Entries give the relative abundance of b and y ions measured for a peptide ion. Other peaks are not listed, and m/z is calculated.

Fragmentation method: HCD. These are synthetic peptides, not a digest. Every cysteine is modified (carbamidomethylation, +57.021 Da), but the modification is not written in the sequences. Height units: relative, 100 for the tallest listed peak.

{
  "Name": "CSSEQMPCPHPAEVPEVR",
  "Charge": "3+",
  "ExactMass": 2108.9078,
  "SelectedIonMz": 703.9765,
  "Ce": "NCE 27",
  "mz_array": [248.070,274.187,335.102,448.745,565.801,694.343,759.863,823.893,888.414,896.484,931.930,975.446,1130.595],
  "intensity_array": [13,4,4,3,11,100,31,10,4,20,37,13,6],
  "annotation": ["b2","y2","b3","y8++","y10++","y12++","y13++","y14++","y15++","y8","y16++","y17++","y10"]
}

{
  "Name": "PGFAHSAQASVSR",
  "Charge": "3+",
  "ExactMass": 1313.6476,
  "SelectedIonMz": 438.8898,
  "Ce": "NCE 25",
  "mz_array": [155.081,255.627,262.151,299.143,324.177,334.661,361.219,398.690,434.209,448.251,471.741,477.725,507.260,510.246,519.289,580.794,609.305,647.347,668.315,718.384,805.416],
  "intensity_array": [14,30,10,20,8,19,12,41,35,37,10,9,17,7,53,20,100,36,10,14,16],
  "annotation": ["b2","b5++","y2","b6++","y6++","b7++","y3","b8++","b9++","y4","y9++","b10++","y10++","b5","y5","y11++","y12++","y6","b7","y7","y8"]
}

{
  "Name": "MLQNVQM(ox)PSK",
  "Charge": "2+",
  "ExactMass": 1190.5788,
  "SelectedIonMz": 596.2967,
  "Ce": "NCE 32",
  "mz_array": [147.113,234.145,245.132,303.649,331.198,353.184,373.190,474.234,478.233,487.233,530.776,586.302,606.292,705.360,714.360,819.403,861.396,947.461,958.448,1045.480,1060.546],
  "intensity_array": [16,12,45,1,100,2,23,13,42,11,7,13,59,35,2,85,3,61,7,2,10],
  "annotation": ["y1","y2","b2","y5++","y3","y6++","b3","y8++","y4","b4","y9++","b5","y5","y6","b6","y7","b7","y8","b8","b9","y9"]
}

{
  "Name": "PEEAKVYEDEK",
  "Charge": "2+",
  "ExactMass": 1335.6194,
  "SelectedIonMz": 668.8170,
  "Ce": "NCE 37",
  "mz_array": [147.113,227.103,276.155,356.145,391.182,427.182,455.729,520.225,531.243,555.277,555.769,620.291,654.346,683.288,782.357,910.452,946.452,981.489,1061.479,1110.531,1190.521,1239.574],
  "intensity_array": [42,100,58,69,30,37,2,23,3,20,3,7,18,72,46,26,7,27,6,23,3,14],
  "annotation": ["y1","b2","y2","b3","y3","b4","y7++","y4","b9++","b5","y9++","y10++","b6","y5","y6","y7","b8","y8","b9","y9","b10","y10"]
}

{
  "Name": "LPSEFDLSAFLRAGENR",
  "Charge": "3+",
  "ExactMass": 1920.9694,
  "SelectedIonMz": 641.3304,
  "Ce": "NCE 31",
  "mz_array": [175.119,211.144,289.162,351.686,408.228,427.219,481.762,517.281,546.263,560.797,617.339,674.852,724.383,748.386,752.893,812.908,856.424,904.950],
  "intensity_array": [16,14,10,2,3,3,2,4,4,14,46,24,2,39,2,35,100,28],
  "annotation": ["y1","b2","y2","y6++","y7++","b4","y8++","y9++","y5","y10++","y11++","y12++","b13++","y13++","b14++","y14++","y15++","y16++"]
}